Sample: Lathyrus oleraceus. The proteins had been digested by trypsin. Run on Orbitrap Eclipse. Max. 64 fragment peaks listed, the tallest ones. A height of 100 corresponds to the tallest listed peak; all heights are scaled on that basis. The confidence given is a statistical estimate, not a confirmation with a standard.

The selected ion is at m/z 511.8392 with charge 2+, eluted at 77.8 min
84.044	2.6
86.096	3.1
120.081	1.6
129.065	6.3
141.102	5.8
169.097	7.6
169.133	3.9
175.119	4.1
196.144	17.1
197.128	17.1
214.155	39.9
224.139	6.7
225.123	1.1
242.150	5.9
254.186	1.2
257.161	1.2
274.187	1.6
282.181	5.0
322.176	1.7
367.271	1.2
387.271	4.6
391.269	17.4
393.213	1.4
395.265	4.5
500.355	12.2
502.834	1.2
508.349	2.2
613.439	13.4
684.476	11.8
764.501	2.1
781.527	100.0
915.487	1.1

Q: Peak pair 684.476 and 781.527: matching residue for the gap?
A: Observed 97.051, residue mass 97.053, matched to proline (P).

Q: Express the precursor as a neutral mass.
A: Multiplying (m/z − 1.00728) by 2 gives a neutral mass of 1021.664 Da.

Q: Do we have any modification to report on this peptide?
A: No modification to report.

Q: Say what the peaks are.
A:
175.119  y1
274.187  y2
387.271  y3
500.355  y4
613.439  y5
684.476  y6
781.527  y7
391.269  y7++
242.150  b2
257.161  y2-NH3
764.501  y7-NH3
224.139  b2-H2O
225.123  b2-NH3
322.176  b3-NH3
393.213  b4-NH3
214.155  a2
502.834  precursor-H2O++
141.102  internal PA-CO
169.097  internal PA
282.181  internal IPA
395.265  internal IPAI
508.349  internal PAILI
84.044  imm(Q-NH3)
86.096  imm(L/I)

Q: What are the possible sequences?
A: QIPAILIVR - confident